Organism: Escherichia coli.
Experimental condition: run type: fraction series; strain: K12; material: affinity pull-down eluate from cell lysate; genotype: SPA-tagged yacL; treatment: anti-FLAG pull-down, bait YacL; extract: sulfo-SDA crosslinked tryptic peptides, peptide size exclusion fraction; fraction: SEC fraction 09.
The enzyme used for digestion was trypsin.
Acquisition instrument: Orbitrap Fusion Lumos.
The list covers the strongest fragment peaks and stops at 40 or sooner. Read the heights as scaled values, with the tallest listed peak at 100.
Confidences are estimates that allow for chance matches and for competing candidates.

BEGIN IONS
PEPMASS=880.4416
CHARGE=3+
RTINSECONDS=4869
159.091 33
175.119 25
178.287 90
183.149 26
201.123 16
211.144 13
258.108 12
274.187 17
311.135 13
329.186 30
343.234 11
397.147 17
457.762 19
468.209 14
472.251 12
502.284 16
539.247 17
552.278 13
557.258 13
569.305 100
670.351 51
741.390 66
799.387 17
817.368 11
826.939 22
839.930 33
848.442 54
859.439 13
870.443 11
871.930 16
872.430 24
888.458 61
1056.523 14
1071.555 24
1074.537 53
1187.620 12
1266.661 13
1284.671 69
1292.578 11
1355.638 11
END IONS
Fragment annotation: 159.091: imm W; 175.119: y1; 183.149: int(PI-CO); 201.123: a2; 211.144: int(PI); 258.108: int(EQ); 468.209: b4-H2O; 472.251: y4; 539.247: b5-H2O; 552.278: y5-NH3; 557.258: b5; 569.305: y5; 741.390: y7; 799.387: b7; 870.443: y8-H2O; 888.458: y8; 1056.523: b10; 1074.537: y9; 1187.620: y10; 1266.661: y11-H2O; 1284.671: y11; 1355.638: b13
ID: EVEQALESAVNNAPIWFATPPAER
Match confidence: 99%
Error: +0.1 ppm; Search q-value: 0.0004; Protein: Bifunctional protein PutA (putA, P09546); Location: 683-706; Protein's organism: Escherichia coli